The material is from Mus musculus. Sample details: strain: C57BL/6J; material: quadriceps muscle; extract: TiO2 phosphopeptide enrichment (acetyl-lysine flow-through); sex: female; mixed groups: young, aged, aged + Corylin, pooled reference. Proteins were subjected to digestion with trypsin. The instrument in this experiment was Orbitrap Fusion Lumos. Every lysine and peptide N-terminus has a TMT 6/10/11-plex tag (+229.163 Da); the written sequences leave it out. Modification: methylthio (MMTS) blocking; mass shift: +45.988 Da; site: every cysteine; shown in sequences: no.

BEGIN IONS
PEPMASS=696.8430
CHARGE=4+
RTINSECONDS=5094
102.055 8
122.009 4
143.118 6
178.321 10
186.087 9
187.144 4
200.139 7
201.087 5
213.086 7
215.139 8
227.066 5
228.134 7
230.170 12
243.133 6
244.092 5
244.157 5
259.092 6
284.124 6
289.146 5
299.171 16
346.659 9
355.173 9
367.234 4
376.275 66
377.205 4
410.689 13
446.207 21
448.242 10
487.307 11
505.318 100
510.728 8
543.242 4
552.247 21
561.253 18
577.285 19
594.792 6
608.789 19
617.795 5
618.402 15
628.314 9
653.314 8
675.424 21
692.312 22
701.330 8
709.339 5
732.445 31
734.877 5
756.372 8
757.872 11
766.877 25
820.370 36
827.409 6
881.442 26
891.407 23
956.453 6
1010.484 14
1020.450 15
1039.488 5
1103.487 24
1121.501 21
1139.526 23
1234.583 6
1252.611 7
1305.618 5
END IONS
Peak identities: 376.275 = y1; 505.318 = y2; 618.402 = y3; 675.424 = y4; 732.445 = y5; 881.442 = y6; 1010.484 = y7; 1139.526 = y8; 1252.611 = y9; 377.205 = b1; 448.242 = b2; 577.285 = b3; 692.312 = b4; 820.370 = b5; 891.407 = b6; 1020.450 = b7; 1121.501 = b8; 1234.583 = b9; 1305.618 = b10; 487.307 = y2-H2O; 244.157 = y2-H2O++; 628.314 = b4-CH4SO; 756.372 = b5-CH4SO; 827.409 = b6-CH4SO; 956.453 = b7-CH4SO; 1103.487 = b8-H2O; 186.087 = int(AN); 187.144 = int(TI-CO); 200.139 = int(NL-CO); 201.087 = int(AE); 215.139 = int(TI); 228.134 = int(NL); 243.133 = int(IE); 244.092 = int(DQ); 259.092 = int(EE); 299.171 = int(IAN); 102.055 = E immonium; 230.170 = cleaved tag
Top candidate: M(ox)AEDQAETIANLIEECGGLEK
Conf.: firm, 99%
Modified residues: oxidation on M1
Chemical formula: C110[13C]8H196N26[15N]2O42S3
Calculated mass: 2783.3433 Da
Error: -0.2 ppm
Explained intensity: 72%
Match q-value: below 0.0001
Protein match: Importin subunit alpha-3 (Kpna4, O35343)
Position in protein: 441-461
Protein's organism: Mus musculus
Precursor neutral mass: 2783.343 Da